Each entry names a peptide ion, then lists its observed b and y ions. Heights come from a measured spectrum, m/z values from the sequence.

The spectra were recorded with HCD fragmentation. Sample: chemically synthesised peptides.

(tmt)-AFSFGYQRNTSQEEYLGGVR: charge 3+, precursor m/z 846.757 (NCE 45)
175.119 100 y(1)
274.187 11 y(2)
301.207 77 b(1)
331.209 12 y(3)
332.692 2 y(6)^2
388.230 35 y(4)
448.276 48 b(2)
501.314 23 y(5)
535.308 72 b(3)
569.280 2 y(10)^2
593.814 5 b(8)^2
650.835 3 b(9)^2
664.378 50 y(6)
682.376 35 b(4)
701.359 5 b(10)^2
739.398 100 b(5)
744.875 8 b(11)^2
754.876 1 y(13)^2
793.420 33 y(7)
808.905 13 b(12)^2
873.426 21 b(13)^2
902.461 26 b(6)
922.463 18 y(8)
928.948 2 y(16)^2
937.947 15 b(14)^2
1019.479 2 b(15)^2
1030.520 17 b(7)
1050.521 11 y(9)
1119.532 5 y(19)^2
1137.553 20 y(10)
1238.601 13 y(11)
1352.644 14 y(12)

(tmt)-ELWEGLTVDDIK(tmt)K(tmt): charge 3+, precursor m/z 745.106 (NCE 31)
376.276 50 y(1)
423.812 100 y(3)^2
481.326 75 y(4)^2
723.950 25 y(9)^2
881.511 25 y(11)^2
1272.667 25 b(9)
1387.694 25 b(10)

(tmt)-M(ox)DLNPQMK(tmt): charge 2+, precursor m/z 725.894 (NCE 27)
376.276 34 y(1)
377.206 19 b(1)
492.233 49 b(2)
507.316 18 y(2)
605.317 19 b(3)
635.375 5 y(3)
719.360 73 b(4)
732.428 100 y(4)
846.471 27 y(5)
944.471 9 b(6)
959.555 41 y(6)
1074.582 15 y(7)
1075.511 10 b(7)

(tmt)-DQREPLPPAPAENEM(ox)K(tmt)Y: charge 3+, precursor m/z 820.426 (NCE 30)
315.182 3 b(3)^2
345.197 36 b(1)
379.703 20 b(4)^2
428.230 7 b(5)^2
484.772 63 b(6)^2
533.298 89 b(7)^2
539.339 16 y(2)
581.825 53 b(8)^2
613.800 37 y(8)^2
617.343 100 b(9)^2
629.357 5 b(3)
665.869 18 b(10)^2
686.374 14 y(3)
697.845 4 y(10)^2
701.388 20 b(11)^2
746.371 89 y(11)^2
758.399 7 b(4)
765.909 32 b(12)^2
815.417 38 y(4)
822.931 20 b(13)^2
887.452 23 b(14)^2
929.460 14 y(5)
968.536 54 b(6)
1058.041 10 y(16)^2
1129.540 5 y(7)
1226.592 22 y(8)
1233.679 30 b(9)
1297.630 5 y(9)
1394.682 7 y(10)
1491.735 7 y(11)

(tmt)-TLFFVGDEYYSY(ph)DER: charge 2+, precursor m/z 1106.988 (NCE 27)
175.119 31 y(1)
304.162 100 y(2)
331.218 28 b(1)
444.302 34 b(2)
591.370 40 b(3)
738.439 33 b(4)
749.250 11 y(5)
837.507 37 b(5)
894.529 8 b(6)
912.313 11 y(6)
1009.556 45 b(7)
1138.598 12 b(8)
1204.419 25 y(8)
1301.661 6 b(9)
1376.468 22 y(10)
1475.536 9 y(11)
1622.605 9 y(12)
1769.673 9 y(13)